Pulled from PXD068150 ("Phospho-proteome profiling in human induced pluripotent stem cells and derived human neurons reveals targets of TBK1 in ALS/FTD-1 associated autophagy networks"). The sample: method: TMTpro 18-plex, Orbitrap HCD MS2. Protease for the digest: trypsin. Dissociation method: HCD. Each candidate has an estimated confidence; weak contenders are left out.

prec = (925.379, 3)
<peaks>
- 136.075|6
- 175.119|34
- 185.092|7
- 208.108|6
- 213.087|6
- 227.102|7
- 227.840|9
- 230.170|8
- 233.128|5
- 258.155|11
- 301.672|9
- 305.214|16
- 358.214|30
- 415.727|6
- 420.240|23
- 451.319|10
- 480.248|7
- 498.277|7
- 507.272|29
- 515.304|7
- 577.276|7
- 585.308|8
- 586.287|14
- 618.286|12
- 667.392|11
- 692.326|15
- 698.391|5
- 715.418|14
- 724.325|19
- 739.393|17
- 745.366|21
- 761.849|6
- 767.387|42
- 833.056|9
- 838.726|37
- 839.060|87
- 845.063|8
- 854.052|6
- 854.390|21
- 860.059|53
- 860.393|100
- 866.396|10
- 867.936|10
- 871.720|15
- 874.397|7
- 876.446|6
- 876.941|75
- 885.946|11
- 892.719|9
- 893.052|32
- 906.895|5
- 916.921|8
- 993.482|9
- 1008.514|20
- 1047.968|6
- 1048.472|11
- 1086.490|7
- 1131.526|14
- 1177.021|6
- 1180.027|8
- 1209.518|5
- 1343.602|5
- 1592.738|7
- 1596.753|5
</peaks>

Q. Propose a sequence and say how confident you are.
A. (+304.21)-DSPYPES(+79.97)S(+79.97)PDM(+15.99)EEDLSPSRR
ID confidence: high, 99%

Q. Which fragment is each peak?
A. 175.119 (y1), 515.304 (y4), 258.155 (y4++), 301.672 (y5++), 715.418 (y6), 358.214 (y6++), 415.727 (y7++), 480.248 (y8++), 618.286 (y10++), 724.325 (y12++), 420.240 (b1), 507.272 (b2), 767.387 (b4), 993.482 (b6), 498.277 (y4-NH3), 585.308 (y5-NH3), 698.391 (y6-NH3), 586.287 (y10-CH4SO++), 692.326 (y12-CH4SO++), 739.393 (a4), 892.719 (prec-H3PO4+++), 136.075 (immonium Y), 305.214 (intact tag)

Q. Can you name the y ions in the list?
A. y1, y4, y5, y6, y7, y8, y10 and y12.

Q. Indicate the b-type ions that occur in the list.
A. b1, b2, b4 and b6.

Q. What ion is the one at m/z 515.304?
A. mz=515.304; ion=y4; description=the last 4 residues (PSRR), charge 1+